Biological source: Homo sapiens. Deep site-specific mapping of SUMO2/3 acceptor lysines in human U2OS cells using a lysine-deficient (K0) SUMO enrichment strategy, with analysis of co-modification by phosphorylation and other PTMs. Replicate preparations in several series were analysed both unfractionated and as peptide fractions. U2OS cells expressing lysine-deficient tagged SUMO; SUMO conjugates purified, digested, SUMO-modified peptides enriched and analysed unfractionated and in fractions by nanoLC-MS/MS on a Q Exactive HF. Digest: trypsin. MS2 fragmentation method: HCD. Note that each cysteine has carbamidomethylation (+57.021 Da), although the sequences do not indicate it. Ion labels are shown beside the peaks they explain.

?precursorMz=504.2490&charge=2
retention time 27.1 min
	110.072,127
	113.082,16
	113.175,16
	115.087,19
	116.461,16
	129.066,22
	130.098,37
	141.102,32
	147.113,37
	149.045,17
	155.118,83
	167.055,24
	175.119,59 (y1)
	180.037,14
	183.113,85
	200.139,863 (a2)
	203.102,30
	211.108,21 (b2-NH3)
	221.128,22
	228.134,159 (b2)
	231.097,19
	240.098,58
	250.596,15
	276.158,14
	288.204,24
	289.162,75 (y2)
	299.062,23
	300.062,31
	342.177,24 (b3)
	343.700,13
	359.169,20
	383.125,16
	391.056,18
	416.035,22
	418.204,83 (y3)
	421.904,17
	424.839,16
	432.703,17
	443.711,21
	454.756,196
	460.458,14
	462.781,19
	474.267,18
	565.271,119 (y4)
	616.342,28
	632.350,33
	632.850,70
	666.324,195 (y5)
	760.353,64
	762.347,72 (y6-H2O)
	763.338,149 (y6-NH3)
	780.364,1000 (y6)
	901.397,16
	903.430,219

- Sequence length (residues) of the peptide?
  8 residues long.

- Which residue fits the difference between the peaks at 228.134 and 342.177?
  The distance between the peaks is 114.043, which fits the residue mass of asparagine (N), 114.043.

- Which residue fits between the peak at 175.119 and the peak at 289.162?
  The spacing of 114.043 matches asparagine (N), whose residue mass is 114.043.

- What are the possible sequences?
  NINTFENR - confident

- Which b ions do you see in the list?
  b2 and b3.

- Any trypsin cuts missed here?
  Missed sites: 0.

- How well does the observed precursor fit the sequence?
  We calculate m/z 504.2489, so the error is +0.2 ppm.

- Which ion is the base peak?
  Identity of m/z 780.364: y6 - the last 6 residues (NTFENR), charge 1+.